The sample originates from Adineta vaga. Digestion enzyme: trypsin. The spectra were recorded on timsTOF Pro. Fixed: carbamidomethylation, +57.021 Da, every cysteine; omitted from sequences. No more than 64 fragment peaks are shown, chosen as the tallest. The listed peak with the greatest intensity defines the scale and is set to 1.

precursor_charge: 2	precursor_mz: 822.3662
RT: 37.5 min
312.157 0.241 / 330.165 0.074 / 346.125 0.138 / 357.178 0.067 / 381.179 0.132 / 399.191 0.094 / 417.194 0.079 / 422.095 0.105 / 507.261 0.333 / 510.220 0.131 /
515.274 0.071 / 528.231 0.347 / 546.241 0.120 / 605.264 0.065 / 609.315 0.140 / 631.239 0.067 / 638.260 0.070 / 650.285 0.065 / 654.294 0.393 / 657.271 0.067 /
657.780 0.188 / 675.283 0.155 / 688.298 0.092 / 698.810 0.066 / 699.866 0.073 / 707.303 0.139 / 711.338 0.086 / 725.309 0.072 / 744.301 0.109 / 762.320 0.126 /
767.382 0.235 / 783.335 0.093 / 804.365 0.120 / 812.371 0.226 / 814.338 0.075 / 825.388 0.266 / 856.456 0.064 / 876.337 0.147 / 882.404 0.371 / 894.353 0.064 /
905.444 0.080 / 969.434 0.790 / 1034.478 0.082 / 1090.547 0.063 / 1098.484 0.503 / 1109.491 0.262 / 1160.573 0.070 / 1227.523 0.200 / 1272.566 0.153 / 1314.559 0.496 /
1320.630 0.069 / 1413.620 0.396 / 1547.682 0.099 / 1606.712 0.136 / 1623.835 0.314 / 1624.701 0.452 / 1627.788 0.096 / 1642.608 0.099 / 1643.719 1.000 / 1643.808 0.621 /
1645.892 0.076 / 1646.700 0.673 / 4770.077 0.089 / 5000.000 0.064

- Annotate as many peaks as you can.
  507.261: y4+, 654.294: y5+ +M(+15.99), 767.382: y6+ +I, 882.404: y7+ +D, 969.434: y8+ +S, 1098.484: y9+ +E, 1227.523: y10+ +E, 1314.559: y11+ +S, 657.780: y11++, 1413.620: y12+ +V, 707.303: y12++, 330.165: b3+ +ETV, 417.194: b4+ +S, 546.241: b5+ +E, 675.283: b6+ +E, 762.320: b7+ +S, 905.444: y8-CH4SO+, 1034.478: y9-CH4SO+, 605.264: y10-H2O++, 698.810: y12-NH3++, 312.157: b3-H2O+, 399.191: b4-H2O+, 528.231: b5-H2O+, 657.271: b6-H2O+, 744.301: b7-H2O+, 1643.719: precursor+, 346.125: internal SEE

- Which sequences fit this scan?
  ETVSEESDIM(+15.99)CLSK
Certainty: 0.99

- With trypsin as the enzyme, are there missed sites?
  No missed cleavages.

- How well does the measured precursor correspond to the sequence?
  Expected m/z 822.3606; deviation +6.8 ppm.

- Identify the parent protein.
  Elongation factor 2 (XAT740_LOCUS59250, A0A816GID8, Adineta ricciae), residues 152 to 165; number of other genes with the same peptide: 19.